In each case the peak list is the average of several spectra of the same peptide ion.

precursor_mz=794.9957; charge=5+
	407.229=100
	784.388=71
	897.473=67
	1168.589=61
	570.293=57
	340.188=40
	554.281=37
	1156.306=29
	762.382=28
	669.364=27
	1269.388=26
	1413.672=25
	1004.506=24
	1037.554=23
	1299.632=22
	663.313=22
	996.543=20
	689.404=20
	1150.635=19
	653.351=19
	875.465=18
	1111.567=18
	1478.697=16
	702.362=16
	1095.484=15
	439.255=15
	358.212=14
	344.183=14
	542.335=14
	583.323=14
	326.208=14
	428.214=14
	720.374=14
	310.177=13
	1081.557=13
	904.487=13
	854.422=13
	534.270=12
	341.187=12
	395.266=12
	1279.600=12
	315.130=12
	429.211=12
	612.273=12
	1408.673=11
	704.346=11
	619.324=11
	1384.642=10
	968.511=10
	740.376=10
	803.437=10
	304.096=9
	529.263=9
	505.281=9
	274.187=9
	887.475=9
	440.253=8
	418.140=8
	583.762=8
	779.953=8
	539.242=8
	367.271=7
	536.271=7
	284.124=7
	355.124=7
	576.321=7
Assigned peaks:
| m/z | ion |
|---|---|
| 310.177 | y2 +YK |
| 407.229 | y3 +P |
| 570.293 | y4 +Y |
| 669.364 | y5 +V |
| 784.388 | y6 +D |
| 897.473 | y7 +I |
| 996.543 | y8 +V |
| 1111.567 | y9 +D |
| 1168.589 | y10 +G |
| 1299.632 | y11 +M |
| 1413.672 | y12 +N |
| 395.266 | b4 |
| 542.335 | b5 +F |
| 689.404 | b6 +F |
| 803.437 | b7 +N |
| 904.487 | b8 +T |
| 1279.600 | b11 +MED |
| 1478.697 | b14 +AGA |
| 887.475 | b8-NH3 |
| 367.271 | a4 |
| 304.096 | internal-MGD |
| 315.130 | internal-DAGA |
| 340.188 | internal-PIE |
| 358.212 | internal-PIF |
| 418.140 | internal-NMGD |
| 429.211 | internal-SNLN |
| 439.255 | internal-PIEV |
| 505.281 | internal-PIFF |
| 554.281 | internal-PIEVD |
| 619.324 | internal-PIFFN |
| 653.351 | internal-PIEVDV |
| 720.374 | internal-PIFFNT |
| 341.187 | internal-PIE isotope |
| 440.253 | internal-PIEV isotope |
Best candidate: IAPIFFNTMEDAGALPIEVDVSNLNMGDVIDVYPYK
Assignment confidence: 0.99
Intensity explained: 65%; Source protein: Aconitate hydratase B (acnB, P36683); Residues the ladder does not order: I1-I4, M9-D11, A12-A14, L15-L24, Y35-K36

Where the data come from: Origin (species): Escherichia coli. Fragmentation technique: HCD.